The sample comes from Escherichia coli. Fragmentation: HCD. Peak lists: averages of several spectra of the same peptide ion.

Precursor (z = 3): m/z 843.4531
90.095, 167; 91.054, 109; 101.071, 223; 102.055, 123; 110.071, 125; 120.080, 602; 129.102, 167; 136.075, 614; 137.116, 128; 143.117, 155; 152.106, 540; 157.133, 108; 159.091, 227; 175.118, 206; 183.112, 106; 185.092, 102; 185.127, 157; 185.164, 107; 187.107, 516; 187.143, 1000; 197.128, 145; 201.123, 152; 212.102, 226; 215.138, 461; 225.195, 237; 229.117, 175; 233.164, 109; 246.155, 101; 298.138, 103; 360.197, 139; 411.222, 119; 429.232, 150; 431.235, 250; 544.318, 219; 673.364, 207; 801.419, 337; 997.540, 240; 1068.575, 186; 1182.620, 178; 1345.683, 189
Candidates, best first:
  TIVDVLDATTTLYNAK[+8.0142]QELANAR (0.90)
Modifications: a heavy SILAC label on K16 | Intensity explained: 52% | From protein: Outer membrane protein TolC (tolC, P02930) | Location: 390-412 | Protein's organism: Escherichia coli
Explained peaks:
175.118: y1
246.155: y2
360.197: y3
431.235: y4
544.318: y5
673.364: y6
801.419: y7
215.138: b2
429.232: b4
197.128: b2-H2O
411.222: b4-H2O
187.143: a2
157.133: internal LA-CO
185.127: internal LA
201.123: internal LD-CO
229.117: internal LD
101.071: imm. Q
102.055: imm. E
136.075: imm. Y